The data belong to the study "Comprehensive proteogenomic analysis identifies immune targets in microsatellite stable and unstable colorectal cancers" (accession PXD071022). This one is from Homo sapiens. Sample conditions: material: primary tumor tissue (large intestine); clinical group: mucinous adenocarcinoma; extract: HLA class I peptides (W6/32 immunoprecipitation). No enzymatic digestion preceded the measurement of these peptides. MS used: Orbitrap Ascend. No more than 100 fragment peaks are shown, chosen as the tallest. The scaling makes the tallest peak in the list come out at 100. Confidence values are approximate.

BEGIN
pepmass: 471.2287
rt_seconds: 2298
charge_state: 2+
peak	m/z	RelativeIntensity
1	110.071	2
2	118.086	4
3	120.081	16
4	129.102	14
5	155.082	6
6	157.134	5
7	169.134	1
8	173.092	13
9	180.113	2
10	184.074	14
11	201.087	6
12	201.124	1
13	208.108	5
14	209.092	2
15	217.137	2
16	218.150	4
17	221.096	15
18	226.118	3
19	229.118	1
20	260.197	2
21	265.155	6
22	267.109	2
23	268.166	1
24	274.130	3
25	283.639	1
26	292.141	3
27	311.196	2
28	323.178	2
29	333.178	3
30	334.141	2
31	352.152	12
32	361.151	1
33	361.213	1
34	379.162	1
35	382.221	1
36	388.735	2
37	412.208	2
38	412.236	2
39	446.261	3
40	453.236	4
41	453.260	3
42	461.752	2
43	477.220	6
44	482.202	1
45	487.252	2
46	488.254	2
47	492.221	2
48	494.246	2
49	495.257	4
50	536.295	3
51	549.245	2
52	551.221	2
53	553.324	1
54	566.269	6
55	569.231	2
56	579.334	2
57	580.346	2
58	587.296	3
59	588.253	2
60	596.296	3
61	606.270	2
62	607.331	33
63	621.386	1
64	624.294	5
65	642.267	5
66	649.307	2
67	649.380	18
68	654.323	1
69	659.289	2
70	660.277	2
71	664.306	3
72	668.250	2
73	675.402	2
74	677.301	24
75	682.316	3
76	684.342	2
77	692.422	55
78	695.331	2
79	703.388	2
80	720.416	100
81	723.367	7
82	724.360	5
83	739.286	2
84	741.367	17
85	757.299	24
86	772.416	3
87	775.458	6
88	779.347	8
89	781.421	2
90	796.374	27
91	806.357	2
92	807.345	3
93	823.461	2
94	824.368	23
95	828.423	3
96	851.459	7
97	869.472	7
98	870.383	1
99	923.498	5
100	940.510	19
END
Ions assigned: y1 +V 118.086, y2 +F 265.155, y5 +HGQ 587.296, y6 +P 684.342, y7 +G 741.367, b2 +AE 201.087, b5 +GPH 492.221, b6 +G 549.245, b7 +Q 677.301, b8 +F 824.368, b7-H2O 659.289, b7-NH3 660.277, b8-H2O 806.357, b8-NH3 807.345, a2 173.092, a7 649.307, a8 796.374, imm. H 110.071, imm. F 120.081
Candidate: AEGPHGQFV
Est. probability: 0.99
Other possibilities: none
PTMs: none | Formula: C42H60N12O13 | Calculated mass: 940.4403 Da | Explained intensity: 24% | Cleavages seen: 7 of 8 | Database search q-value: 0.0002 | Protein match: Carbonyl reductase [NADPH] 1 (CBR1, P16152) | Observed mass: 940.443 Da | Stretches of unproven order: A1-E2
Probable co-eluting peptide: APRQPGLMA (2+), giving y2 221.096, b4 453.260, y5 488.254, b6 607.331, b7 720.416, y7 772.416, b8 851.459, y8 869.472